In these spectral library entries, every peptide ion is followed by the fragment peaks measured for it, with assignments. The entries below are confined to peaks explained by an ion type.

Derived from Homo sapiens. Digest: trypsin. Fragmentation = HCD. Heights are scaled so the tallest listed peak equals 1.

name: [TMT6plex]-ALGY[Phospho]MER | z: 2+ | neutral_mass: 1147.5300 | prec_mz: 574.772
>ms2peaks
112.09  0.27 Imm-R-NH3
158.09  0.16 y1-NH3
175.12  1.00 y1
216.04  0.30 Imm-Y(ph)
230.17  0.66 cleaved tag
273.21  0.22 a1
301.21  0.38 b1
414.29  0.22 b2
471.31  0.33 b3
525.78  0.14 precursor-H3PO4²⁺
565.76  0.17 precursor-H2O²⁺
714.34  0.48 b4
735.25  0.16 y5
817.39  0.18 a5
845.38  0.25 b5
848.33  0.19 y6
974.43  0.15 b6
//
Estimated confidence: 99%

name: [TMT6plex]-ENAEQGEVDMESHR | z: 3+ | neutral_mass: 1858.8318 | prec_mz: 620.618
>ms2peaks
101.07  0.45 Imm-Q
102.06  0.90 Imm-E
104.05  0.14 Imm-M
110.07  0.37 Imm-H
112.09  0.12 Imm-R-NH3
175.12  0.86 y1
187.07  0.17 internal-GE
230.17  0.37 cleaved tag
295.15  0.11 y2-NH3
312.18  0.11 y2
359.21  0.27 b1
399.21  0.35 y3
473.26  0.61 b2
516.30  0.41 a3
528.25  0.29 y4
544.29  1.00 b3
645.34  0.31 a4
659.29  0.75 y5
673.34  1.00 b4
774.32  0.94 y6
801.39  0.20 b5
858.41  0.35 b6
873.39  0.46 y7
959.46  0.12 a7
987.46  0.28 b7
1002.43  0.11 y8
1059.45  0.35 y9
//
Estimated confidence: 99%

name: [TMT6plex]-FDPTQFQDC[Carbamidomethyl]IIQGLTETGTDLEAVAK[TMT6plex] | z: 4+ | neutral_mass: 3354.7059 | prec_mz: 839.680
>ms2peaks
101.07  0.16 Imm-Q
102.06  0.10 Imm-E
120.08  0.44 Imm-F
230.17  0.19 cleaved tag
231.10  0.07 internal-TE
276.13  0.13 internal-QF
299.17  0.11 internal-IQG
376.28  0.50 y1
391.16  0.11 internal-FQD
447.31  1.00 y2
492.27  0.47 b2
546.38  0.47 y3
617.42  0.38 y4
690.37  0.16 b4
746.46  0.25 y5
818.42  0.57 b5
965.49  0.17 b6
1093.55  0.08 b7
1208.58  0.11 b8
1368.61  0.14 b9
1481.69  0.10 b10
//
Estimated confidence: 90%

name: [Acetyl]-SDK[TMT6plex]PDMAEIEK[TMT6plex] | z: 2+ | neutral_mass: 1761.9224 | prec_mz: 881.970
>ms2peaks
213.09  0.05 internal-PD
230.17  1.00 cleaved tag
376.28  0.33 y1
505.32  0.20 y2
544.21  0.04 internal-PDMAE
570.34  0.09 internal-DK[TMT6plex]P
574.34  0.10 a3
602.33  0.30 b3
618.40  0.16 y3
747.44  0.09 y4
759.93  0.63 y9²⁺
814.41  0.32 b5
818.48  0.11 y5
872.96  0.11 precursor-H2O²⁺
945.45  0.09 b6
949.52  0.26 y6
1016.49  0.11 b7
1064.55  0.06 y7
1117.54  0.05 a8
1143.59  0.04 y8-H2O
1145.53  0.19 b8
1161.60  0.34 y8
1258.62  0.06 b9
1387.66  0.06 b10
//
Estimated confidence: 99%

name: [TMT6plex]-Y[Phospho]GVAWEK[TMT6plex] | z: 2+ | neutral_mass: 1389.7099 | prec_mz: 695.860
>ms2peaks
136.08  0.10 Imm-Y
216.04  0.13 Imm-Y(ph)
230.17  1.00 cleaved tag
376.27  0.54 y1
445.20  0.09 a1
473.20  0.16 b1
505.32  0.26 y2
530.22  0.22 b2
601.29  0.25 a3
629.29  0.34 b3
646.87  0.14 precursor-H3PO4²⁺
686.85  0.18 precursor-H2O²⁺
691.40  0.32 y3
700.32  0.36 b4
762.43  0.31 y4
858.41  0.14 a5
886.40  0.19 b5
918.52  0.26 y6
1015.45  0.23 b6
//
Estimated confidence: 99%